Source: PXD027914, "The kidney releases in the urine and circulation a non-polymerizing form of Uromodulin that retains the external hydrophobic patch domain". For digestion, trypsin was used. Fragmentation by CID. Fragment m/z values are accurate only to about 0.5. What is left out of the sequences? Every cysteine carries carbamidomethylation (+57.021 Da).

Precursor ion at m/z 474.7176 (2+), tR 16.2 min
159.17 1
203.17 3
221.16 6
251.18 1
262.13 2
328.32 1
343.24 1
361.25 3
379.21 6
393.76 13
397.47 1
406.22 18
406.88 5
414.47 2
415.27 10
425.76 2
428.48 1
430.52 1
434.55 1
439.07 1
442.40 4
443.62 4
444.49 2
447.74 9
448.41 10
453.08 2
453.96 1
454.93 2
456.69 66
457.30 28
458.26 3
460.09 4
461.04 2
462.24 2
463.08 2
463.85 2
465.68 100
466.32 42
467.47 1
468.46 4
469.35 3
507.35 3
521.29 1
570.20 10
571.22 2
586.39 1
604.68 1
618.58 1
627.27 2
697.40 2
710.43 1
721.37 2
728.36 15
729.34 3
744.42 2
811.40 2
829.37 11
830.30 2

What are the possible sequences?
{"QEPSQGTTT": 0.98}

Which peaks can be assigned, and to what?
465.68 -> precursor-H2O^2+, 728.36 -> b7, 829.37 -> b8, 570.20 -> b5, 221.16 -> y2, 379.21 -> y4, 361.25 -> y4-H2O, 729.34 -> b7 13C, 507.35 -> y5, 203.17 -> y2-H2O, 830.30 -> b8 13C, 571.22 -> b5 13C

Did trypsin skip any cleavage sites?
No missed sites.

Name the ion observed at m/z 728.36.
The peak at m/z 728.36 is b7: the first 7 residues (QEPSQGT), charge 1+.

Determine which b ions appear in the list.
b5, b7 and b8.